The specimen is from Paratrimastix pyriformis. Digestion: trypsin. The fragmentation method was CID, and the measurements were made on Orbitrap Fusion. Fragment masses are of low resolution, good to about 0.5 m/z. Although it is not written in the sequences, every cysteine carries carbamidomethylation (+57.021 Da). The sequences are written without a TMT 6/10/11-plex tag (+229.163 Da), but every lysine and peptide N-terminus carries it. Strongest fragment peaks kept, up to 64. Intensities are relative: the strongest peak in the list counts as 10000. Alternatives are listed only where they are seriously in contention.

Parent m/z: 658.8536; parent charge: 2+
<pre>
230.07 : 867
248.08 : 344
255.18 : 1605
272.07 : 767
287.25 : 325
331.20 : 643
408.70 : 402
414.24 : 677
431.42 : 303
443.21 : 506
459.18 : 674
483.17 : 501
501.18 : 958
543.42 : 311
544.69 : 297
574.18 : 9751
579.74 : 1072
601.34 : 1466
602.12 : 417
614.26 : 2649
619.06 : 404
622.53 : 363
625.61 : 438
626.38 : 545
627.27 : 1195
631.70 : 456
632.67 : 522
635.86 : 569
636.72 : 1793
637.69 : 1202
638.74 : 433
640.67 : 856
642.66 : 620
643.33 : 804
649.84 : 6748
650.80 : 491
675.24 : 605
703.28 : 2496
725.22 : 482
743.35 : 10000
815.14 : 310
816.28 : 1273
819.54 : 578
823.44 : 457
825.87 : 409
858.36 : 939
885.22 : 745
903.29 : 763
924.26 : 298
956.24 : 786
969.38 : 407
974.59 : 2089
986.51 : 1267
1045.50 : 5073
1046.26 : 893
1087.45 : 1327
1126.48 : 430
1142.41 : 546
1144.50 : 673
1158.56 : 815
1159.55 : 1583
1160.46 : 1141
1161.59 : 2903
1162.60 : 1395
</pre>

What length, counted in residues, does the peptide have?
10 residues in total.

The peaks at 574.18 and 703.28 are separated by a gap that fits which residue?
Taking the difference yields 129.10, in agreement with glutamate (E), residue mass 129.04.

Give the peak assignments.
272.07: y2, 414.24: y4, 501.18: y5, 614.26: y6, 743.35: y7, 858.36: y8, 986.51: y9, 331.20: b1, 459.18: b2, 574.18: b3, 703.28: b4, 816.28: b5, 903.29: b6, 1045.50: b8, 1142.41: b9, 255.18: y2-NH3, 483.17: y5-H2O, 969.38: y9-NH3, 675.24: a4, 649.84: parent-H2O^2

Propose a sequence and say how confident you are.
TQDEISAAPR - 99%

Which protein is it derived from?
Dynein heavy chain 17 (PAPYR_7802, A0ABQ8UEL3), residues 4734 to 4743.

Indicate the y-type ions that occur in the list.
y2, y4, y5, y6, y7, y8 and y9.